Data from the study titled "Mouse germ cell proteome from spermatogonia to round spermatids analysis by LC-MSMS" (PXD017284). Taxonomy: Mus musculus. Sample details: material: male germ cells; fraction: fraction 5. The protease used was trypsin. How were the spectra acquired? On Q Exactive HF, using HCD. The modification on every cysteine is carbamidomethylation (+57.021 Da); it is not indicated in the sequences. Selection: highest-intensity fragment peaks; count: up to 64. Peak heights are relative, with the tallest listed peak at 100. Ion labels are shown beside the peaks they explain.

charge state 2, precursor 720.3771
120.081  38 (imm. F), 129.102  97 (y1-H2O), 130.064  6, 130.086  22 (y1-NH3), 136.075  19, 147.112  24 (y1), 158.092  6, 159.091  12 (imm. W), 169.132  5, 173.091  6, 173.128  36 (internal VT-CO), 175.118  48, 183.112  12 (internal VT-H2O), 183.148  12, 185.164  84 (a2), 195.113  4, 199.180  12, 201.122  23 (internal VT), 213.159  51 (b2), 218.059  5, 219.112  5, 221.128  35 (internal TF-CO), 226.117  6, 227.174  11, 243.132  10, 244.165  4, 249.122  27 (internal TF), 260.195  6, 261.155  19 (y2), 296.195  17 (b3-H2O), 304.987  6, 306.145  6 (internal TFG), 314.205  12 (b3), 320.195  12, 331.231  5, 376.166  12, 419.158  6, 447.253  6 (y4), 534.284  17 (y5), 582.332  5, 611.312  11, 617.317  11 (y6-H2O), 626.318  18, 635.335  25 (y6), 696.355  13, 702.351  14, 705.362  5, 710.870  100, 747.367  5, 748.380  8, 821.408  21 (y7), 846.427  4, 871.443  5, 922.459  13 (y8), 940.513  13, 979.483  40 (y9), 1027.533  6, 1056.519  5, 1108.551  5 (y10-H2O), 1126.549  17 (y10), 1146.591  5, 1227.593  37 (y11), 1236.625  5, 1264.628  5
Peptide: IVTFGTWTSSVNK
Certainty: high
Other candidates: none
Mods: none | Bonds covered: 10 of 12 | Taxon: Mus musculus | Order not shown by the fragments: I1-V2, S10-V11